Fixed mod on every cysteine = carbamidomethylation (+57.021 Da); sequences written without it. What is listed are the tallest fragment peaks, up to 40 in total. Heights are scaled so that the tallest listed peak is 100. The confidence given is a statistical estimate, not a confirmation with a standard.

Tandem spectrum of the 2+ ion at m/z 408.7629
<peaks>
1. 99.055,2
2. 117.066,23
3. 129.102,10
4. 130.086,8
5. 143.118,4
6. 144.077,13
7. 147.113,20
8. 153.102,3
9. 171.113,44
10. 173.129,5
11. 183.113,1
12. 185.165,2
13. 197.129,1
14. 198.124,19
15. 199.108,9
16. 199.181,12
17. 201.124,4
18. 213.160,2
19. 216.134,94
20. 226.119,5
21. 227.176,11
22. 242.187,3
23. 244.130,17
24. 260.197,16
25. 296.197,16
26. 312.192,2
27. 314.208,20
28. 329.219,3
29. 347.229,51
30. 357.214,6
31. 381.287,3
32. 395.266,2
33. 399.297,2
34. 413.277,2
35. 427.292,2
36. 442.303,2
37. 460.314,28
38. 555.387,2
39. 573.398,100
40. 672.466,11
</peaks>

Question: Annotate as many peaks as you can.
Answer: y1 +K (147.113), y2 +I (260.197), y3 +S (347.229), y4 +I (460.314), y5 +I (573.398), b2 +KN[Deamidated] (244.130), b3 +I (357.214), y1-H2O (129.102), y1-NH3 (130.086), y2-H2O (242.187), y4-H2O (442.303), y5-H2O (555.387), b2-H2O (226.119), a2 (216.134), a3 (329.219), int. IS-CO (173.129), int. IS-H2O (183.113), int. II-CO (199.181), int. IS (201.124), int. II (227.176), int. IIS-H2O (296.197), int. IIS (314.208), int. IISI (427.292)

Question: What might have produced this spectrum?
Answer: KN[Deamidated]IISIK - 95%

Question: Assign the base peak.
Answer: Assignment for m/z 573.398: y5, i.e. the last 5 residues (IISIK), charge 1+.

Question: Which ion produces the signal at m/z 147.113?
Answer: The signal at m/z 147.113 is annotated y1: the last residue (K), charge 1+.

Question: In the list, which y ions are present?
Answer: y1, y2, y3, y4 and y5.